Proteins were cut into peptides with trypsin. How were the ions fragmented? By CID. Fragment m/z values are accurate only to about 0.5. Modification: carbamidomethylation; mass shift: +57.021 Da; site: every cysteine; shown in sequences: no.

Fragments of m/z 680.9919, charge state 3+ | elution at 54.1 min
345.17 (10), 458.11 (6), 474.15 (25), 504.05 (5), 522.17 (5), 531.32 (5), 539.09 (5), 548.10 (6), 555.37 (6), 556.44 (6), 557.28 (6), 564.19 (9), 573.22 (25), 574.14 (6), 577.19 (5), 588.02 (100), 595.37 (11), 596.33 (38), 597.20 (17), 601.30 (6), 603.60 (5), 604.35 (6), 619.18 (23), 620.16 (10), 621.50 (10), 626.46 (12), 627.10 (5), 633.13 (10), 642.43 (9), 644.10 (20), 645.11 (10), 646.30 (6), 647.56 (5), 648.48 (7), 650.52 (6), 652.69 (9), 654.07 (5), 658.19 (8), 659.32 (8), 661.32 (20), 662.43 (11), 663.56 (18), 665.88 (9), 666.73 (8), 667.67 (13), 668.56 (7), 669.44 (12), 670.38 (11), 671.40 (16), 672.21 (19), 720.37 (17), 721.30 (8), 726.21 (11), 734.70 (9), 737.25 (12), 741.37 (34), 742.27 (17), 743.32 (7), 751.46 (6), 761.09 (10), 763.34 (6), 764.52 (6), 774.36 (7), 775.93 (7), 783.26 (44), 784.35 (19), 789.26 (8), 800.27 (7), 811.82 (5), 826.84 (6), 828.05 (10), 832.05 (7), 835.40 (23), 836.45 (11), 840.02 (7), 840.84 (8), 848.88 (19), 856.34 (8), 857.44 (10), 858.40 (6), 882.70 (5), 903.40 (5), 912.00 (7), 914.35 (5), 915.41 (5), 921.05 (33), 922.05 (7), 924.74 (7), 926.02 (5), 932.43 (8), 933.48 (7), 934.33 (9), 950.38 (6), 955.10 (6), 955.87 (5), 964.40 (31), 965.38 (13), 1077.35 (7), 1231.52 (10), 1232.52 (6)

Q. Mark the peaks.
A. y3 +GLR 345.17 | y4 +E 474.15 | y5 +V 573.22 | y6 +F 720.37 | y7 +D 835.40 | y8 +E 964.40 | y9(2+) +Y 564.19 | y11(2+) +GG 621.50 | y16(2+) 921.05 | b5 557.28 | b6 +D 672.21 | b7 +Q 800.27 | b8 +G 857.44 | b9 +G 914.35 | b10 +Y 1077.35 | b12(2+) +ED 661.32 | b13(2+) +F 734.70 | b15(2+) +VE 848.88 | b17(2+) +GL 934.33 | b7-NH3 783.26 | y5 M+1 574.14 | y6 M+1 721.30 | y7 M+1 836.45 | b8 M+1 858.40 | y8 M+1 965.38

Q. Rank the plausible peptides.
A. ISNNKDQGGYEDFVEGLR [0.99]